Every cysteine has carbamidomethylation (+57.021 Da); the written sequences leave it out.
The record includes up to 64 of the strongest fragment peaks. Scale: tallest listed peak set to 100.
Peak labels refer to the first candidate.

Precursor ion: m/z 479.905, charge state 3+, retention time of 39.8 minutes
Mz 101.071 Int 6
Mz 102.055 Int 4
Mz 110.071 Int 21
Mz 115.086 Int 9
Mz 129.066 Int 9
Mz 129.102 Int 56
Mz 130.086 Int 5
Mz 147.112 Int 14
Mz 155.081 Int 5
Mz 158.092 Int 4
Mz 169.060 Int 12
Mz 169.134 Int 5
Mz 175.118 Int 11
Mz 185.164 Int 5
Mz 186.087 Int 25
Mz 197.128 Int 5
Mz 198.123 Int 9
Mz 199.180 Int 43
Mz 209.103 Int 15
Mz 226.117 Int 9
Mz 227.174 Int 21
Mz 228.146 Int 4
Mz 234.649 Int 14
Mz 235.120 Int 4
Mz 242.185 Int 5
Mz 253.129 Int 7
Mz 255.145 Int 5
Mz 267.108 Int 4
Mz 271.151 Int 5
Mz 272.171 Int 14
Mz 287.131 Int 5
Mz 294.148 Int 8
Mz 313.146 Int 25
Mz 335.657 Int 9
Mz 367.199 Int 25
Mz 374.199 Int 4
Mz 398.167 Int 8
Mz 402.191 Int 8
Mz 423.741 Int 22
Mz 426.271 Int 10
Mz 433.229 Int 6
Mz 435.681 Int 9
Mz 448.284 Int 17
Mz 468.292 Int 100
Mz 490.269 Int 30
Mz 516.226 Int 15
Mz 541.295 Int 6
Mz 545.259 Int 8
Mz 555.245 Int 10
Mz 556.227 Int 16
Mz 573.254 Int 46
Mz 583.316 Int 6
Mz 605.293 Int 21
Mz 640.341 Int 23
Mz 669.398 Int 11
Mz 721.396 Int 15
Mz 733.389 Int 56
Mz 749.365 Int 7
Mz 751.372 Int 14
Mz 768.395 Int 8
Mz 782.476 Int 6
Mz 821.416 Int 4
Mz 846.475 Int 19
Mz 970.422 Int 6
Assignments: 175.118 is y(1) +R; 272.171 is y(2) +P; 468.292 is y(4) +PV; 234.649 is y(4)^2+; 583.316 is y(5) +D; 640.341 is y(6) +G; 768.395 is y(7) +Q; 433.229 is y(8)^2+ +P; 271.151 is b(2) +RN; 402.191 is b(3) +M; 516.226 is b(4) +N; 573.254 is b(5) +G; 287.131 is b(5)^2+; 335.657 is b(6)^2+ +P; 970.422 is b(9) +QGD; 158.092 is y(1)-NH3; 255.145 is y(2)-NH3; 751.372 is y(7)-NH3; 555.245 is b(5)-H2O; 556.227 is b(5)-NH3; 374.199 is a(3); 545.259 is a(5); 398.167 is int(PQGD); 101.071 is Q immonium
What it could be:
1. RNMNGPQGDPVPR: 99%
Modifications: none | Monoisotopic mass: 1436.6943 Da | Matched intensity: 37% | Cleavages seen: 10 of 12 | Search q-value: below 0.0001 | Protein: Peptidase (RL2052, Q1MHL9) | Species: Rhizobium johnstonii | Stretches of unproven order: R1-N2, P10-V11

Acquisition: The enzyme used for digestion was trypsin. Measured on Orbitrap Exploris 480 (HCD).